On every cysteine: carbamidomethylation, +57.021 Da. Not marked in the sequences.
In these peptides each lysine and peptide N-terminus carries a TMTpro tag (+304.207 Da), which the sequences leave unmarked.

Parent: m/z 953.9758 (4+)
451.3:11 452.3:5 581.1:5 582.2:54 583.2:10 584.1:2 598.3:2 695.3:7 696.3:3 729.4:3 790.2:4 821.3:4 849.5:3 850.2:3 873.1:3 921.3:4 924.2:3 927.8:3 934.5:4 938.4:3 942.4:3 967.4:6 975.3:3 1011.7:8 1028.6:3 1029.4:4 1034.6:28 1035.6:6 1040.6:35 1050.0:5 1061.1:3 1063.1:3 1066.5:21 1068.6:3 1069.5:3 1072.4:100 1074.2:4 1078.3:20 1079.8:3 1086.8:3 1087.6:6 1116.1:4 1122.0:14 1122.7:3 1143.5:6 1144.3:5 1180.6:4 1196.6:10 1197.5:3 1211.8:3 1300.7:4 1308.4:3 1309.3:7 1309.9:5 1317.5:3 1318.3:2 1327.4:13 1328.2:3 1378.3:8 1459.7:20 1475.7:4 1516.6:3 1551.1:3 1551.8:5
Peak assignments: y1 +K = 451.3; y2 +M = 582.2; y3 +I = 695.3; y21^2+ = 1309.3; b5 = 921.3; b6 +F = 1068.6; b7 +Q = 1196.6; b21^2+ = 1327.4; y2 M+1 = 583.2; y3 M+1 = 696.3; b7 M+1 = 1197.5
Ranked matches:
1. CP(ox)ETLFQPSFIGMESAGIHETTYNSIMK - 30%
Neutral mass: 3811.874 Da

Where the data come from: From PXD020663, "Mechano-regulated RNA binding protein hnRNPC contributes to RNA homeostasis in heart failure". The analysed material came from Homo sapiens. The digestion used trypsin. The mass spectrometer used was Orbitrap Fusion Lumos, with CID as the fragmentation method. Expect fragment mass errors of up to 0.5 m/z.